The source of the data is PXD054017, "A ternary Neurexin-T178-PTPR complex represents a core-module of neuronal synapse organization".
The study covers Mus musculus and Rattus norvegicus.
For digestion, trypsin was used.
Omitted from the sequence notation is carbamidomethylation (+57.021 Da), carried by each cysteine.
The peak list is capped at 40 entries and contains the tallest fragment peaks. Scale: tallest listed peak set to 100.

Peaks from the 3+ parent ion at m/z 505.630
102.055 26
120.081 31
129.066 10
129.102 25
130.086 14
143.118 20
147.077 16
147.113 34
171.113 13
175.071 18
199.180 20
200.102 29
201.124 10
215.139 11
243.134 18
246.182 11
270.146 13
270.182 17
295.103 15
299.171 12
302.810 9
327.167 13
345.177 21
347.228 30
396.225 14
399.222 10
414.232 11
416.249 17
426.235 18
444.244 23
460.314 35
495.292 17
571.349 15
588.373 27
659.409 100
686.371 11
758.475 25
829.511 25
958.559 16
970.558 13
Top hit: SSLGVIEAVAQITVK (99%)
PTMs: none
Chemical formula: C67H119N17O22
Calculated mass: 1513.8716 Da
Cleavages seen: 12 of 14
Measured neutral mass: 1513.868 Da
Peptide ends: one end was not made by the enzyme
Order not fixed by the main ion series: L3-G4
What each peak is: 102.06 (E immonium) | 129.10 (y1-H2O) | 130.09 (y1-NH3) | 143.12 (int. LG-CO) | 147.08 (a2) | 147.11 (y1) | 171.11 (int. LG) | 175.07 (b2) | 200.10 (int. AQ) | 201.12 (int. SL) | 215.14 (int. IT) | 243.13 (int. IE) | 246.18 (y2) | 270.15 (b3-H2O) | 270.18 (int. LGV) | 299.17 (int. VAQ) | 327.17 (b4-H2O) | 345.18 (b4) | 347.23 (y3) | 399.22 (int. GVIE) | 414.23 (int. AQIT) | 416.25 (a5) | 426.24 (b5-H2O) | 444.24 (b5) | 460.31 (y4) | 571.35 (y5-NH3) | 588.37 (y5) | 659.41 (y6) | 686.37 (b7) | 758.48 (y7) | 829.51 (y8) | 958.56 (y9)